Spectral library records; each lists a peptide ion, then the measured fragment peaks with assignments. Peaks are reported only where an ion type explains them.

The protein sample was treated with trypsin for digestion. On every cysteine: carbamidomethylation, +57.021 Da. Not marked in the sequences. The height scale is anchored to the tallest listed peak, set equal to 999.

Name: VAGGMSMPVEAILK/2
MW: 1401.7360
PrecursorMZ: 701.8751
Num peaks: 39
104.053 92 M immonium
129.102 40 y1-H2O
130.086 30 y1-NH3
143.118 317 a2
147.112 79 y1
169.134 17 internal PV-CO
171.113 270 b2
186.087 69 internal AGG
197.129 28 internal PV
219.079 42 internal MS
228.134 48 b3
246.090 36 internal GGM
257.160 41 a4
260.197 89 y2
285.155 101 b4
314.170 31 internal EAI
317.127 85 internal AGGM
326.171 73 internal PVE
333.122 39 internal GGMS
373.280 52 y3
385.242 62 y7^2
388.200 44 a5
397.208 279 internal PVEA
416.194 20 b5
444.317 127 y4
485.216 90 b6-H2O
503.228 17 b6
510.291 177 internal PVEAI
573.359 92 y5
623.375 86 internal PVEAIL
634.265 18 b7
672.427 42 y6
769.480 999 y7
900.519 238 y8
987.552 533 y9
1118.592 109 y10
1175.615 91 y11
1232.635 386 y12
1303.678 77 y13
Confidence: 0.99

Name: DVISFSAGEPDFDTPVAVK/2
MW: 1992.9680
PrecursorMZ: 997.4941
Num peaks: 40
120.081 114 F immonium
129.102 93 y1-H2O
130.086 57 y1-NH3
147.112 95 y1
183.112 36 internal IS-H2O
187.107 224 a2
197.128 49 internal PV
201.123 96 internal IS
207.112 53 internal SF-CO
215.102 405 b2
235.107 89 internal SF
246.181 86 y2
258.108 38 internal AGE
268.165 69 internal PVA
304.128 56 internal SFS-H2O
317.218 96 y3
322.139 54 internal SFS
328.186 205 b3
355.161 97 internal AGEP
367.233 45 internal PVAV
369.212 41 internal TPVA
397.207 276 b4-H2O
415.217 119 b4
475.181 69 internal PDFD
513.339 448 y5
544.276 92 b5-H2O
576.227 100 internal PDFDT
614.386 307 y6
631.309 47 b6-H2O
729.414 66 y7
876.480 124 y8
1088.560 999 y10
1199.583 45 y11-H2O
1217.601 87 y11
1274.625 405 y12
1345.659 143 y13
1432.690 266 y14
1579.752 40 y15
1580.760 44 y15 M+1
1666.787 72 y16
Confidence: 0.99

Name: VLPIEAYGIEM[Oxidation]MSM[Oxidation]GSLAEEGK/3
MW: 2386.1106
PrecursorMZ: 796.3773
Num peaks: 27
104.053 194 M immonium
129.102 622 y1-H2O
130.086 122 y1-NH3
136.075 378 Y immonium
147.113 272 y1
185.164 999 a2
204.134 509 y2
213.159 444 b2
310.211 115 b3
315.165 301 y3-H2O
333.176 388 y3
340.186 540 internal PIE
411.223 463 internal PIEA
444.207 112 y4-H2O
462.218 401 y4
533.255 488 y5
574.288 218 internal PIEAY
631.307 412 internal PIEAYG
646.339 283 y6
733.373 183 y7
790.392 860 y8
873.429 446 y9-CH4SO
937.425 389 y9
960.461 325 y10-CH4SO
1024.457 558 y10
1155.500 229 y11
1238.535 143 y12-CH4SO
Confidence: 0.95